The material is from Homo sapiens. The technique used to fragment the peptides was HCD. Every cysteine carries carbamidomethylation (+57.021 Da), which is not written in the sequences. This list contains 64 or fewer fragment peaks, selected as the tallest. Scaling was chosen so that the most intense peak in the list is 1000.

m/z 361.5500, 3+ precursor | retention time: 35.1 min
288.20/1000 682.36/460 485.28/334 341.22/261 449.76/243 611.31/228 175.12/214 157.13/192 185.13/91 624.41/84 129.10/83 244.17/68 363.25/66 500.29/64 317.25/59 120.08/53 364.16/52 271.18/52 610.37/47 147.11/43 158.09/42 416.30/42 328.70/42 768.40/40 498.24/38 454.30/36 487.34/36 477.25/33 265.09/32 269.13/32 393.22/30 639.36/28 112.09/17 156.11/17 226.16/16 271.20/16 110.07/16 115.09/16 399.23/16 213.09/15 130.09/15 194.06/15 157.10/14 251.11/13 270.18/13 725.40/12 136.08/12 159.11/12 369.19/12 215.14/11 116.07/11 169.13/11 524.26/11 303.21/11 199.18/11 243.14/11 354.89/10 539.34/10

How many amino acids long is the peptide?
Number of residues: 9.

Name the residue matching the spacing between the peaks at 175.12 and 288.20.
A difference of 113.08 is observed; it matches leucine or isoleucine (L/I), residue mass 113.08.

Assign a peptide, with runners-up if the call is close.
IALERPDLR
Reliability: 99%

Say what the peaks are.
112.09 = imm(R-NH3), 157.13 = a2, 158.09 = y1-NH3, 175.12 = y1, 185.13 = b2, 213.09 = int. PD, 215.14 = int. LE-CO, 243.14 = int. LE, 271.18 = y2-NH3, 288.20 = y2, 328.70 = y5++, 369.19 = int. RPD, 393.22 = y6++, 399.23 = int. LER, 449.76 = y7++, 485.28 = y8++, 498.24 = int. ERPD, 500.29 = y4, 639.36 = y5-NH3, 768.40 = y6-NH3

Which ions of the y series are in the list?
y1, y2, y4, y5, y6, y7 and y8.

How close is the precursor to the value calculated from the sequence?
+3.5 ppm, based on a calculated m/z of 361.5487.

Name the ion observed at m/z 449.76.
Ion: y7++. m/z: 449.76. Corresponds to the last 7 residues (LERPDLR), charge 2+.

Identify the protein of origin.
26S proteasome non-ATPase regulatory subunit 6 (PSMD6, Q15008), residues 229 to 237.